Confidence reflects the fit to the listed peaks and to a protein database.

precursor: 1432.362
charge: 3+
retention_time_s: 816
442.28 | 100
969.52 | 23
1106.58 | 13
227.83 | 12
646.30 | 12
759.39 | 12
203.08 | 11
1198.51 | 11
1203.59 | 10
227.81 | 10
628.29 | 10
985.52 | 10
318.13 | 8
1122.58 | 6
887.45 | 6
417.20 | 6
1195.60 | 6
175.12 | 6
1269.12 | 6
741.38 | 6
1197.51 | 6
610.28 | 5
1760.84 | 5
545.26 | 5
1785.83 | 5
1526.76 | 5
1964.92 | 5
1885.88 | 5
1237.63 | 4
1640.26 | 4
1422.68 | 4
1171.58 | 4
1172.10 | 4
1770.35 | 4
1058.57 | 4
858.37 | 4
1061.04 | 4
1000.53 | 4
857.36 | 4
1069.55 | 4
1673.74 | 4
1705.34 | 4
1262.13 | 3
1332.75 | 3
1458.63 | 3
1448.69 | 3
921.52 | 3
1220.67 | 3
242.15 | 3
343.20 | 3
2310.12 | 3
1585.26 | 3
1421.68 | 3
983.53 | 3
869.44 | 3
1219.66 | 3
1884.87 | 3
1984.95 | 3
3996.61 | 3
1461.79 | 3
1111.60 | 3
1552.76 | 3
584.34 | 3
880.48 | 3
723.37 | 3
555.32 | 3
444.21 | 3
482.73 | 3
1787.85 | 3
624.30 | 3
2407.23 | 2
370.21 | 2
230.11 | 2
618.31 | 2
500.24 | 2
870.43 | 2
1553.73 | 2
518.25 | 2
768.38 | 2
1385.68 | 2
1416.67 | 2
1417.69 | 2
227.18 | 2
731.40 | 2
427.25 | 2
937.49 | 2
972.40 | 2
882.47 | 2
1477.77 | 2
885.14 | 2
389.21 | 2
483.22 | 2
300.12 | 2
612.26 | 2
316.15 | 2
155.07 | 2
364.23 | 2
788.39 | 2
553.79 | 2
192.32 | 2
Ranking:
* TTDVTGAIQLQDGVEMVM[Oxidation]PGDNVEMSVELIHPIAMDPGLR [65%]
* TTDVTGAIQLQDGVEMVMPGDNVEM[Oxidation]SVELIHPIAMDPGLR [15%]
* TTDVTGAIQLQDGVEM[Oxidation]VMPGDNVEMSVELIHPIAMDPGLR [5%]
The doubt is over which residue is modified.
Neutral mass: 4294.064 Da
Peak assignments (best match): {"175.12": "y1+", "442.28": "y4+", "969.52": "y9+", "1106.58": "y10+", "553.79": "y10++", "1219.66": "y11+", "1332.75": "y12+", "1461.79": "y13+", "731.40": "y13++", "1061.04": "y19++", "1195.60": "y22++", "1269.12": "y23++", "1448.69": "y26++", "318.13": "b3+", "417.20": "b4+", "518.25": "b5+", "646.30": "b7+", "759.39": "b8+", "887.45": "b9+", "1000.53": "b10+", "300.12": "b3-H2O+", "500.24": "b5-H2O+", "628.29": "b7-H2O+", "741.38": "b8-H2O+", "869.44": "b9-H2O+", "870.43": "b9-NH3+", "1984.95": "b19-H2O+", "389.21": "a4+", "618.31": "a7+", "203.08": "internal-AM", "227.18": "internal-LI", "230.11": "internal-TGA", "242.15": "internal-IQ", "316.15": "internal-TDV", "343.20": "internal-TGAI", "370.21": "internal-QLQ", "483.22": "internal-PGDNV", "612.26": "internal-PGDNVE", "1220.67": "y11+ 13C"}

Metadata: Digestion protease: trypsin. Instrument = Orbitrap Exploris 240.